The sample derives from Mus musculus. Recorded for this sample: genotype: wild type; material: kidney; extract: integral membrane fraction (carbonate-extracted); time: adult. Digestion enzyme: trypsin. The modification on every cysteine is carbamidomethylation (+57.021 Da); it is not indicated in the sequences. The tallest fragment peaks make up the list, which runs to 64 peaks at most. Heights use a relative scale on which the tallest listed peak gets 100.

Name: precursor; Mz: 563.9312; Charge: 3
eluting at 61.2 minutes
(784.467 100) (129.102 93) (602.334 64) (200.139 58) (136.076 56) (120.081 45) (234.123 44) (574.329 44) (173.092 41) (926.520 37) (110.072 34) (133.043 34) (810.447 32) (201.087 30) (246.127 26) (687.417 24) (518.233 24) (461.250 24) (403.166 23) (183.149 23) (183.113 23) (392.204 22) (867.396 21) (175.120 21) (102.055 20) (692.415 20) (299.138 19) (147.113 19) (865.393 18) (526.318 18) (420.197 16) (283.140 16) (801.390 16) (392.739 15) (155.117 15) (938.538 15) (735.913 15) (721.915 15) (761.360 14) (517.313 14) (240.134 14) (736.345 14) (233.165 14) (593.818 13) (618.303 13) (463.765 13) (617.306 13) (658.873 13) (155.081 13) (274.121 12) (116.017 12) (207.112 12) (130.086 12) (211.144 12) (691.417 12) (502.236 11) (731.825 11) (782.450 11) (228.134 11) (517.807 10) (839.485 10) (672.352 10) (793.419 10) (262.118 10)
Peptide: NLYYDEDQKLNM[Oxidation]K [low]
Peak labels: y1 147.11, y11(2+) 731.83, b2 228.13, y1-18 129.10, y1-17 130.09, a2 200.14, imm(E) 102.06, imm(Y) 136.08
Likely co-fragmented peptide: QVRPVTEKLPANHPLLTGQR [z=4] - y1 175.12, y4 461.25, y5 574.33, y6 687.42, y7 784.47, b7 810.45, b8 938.54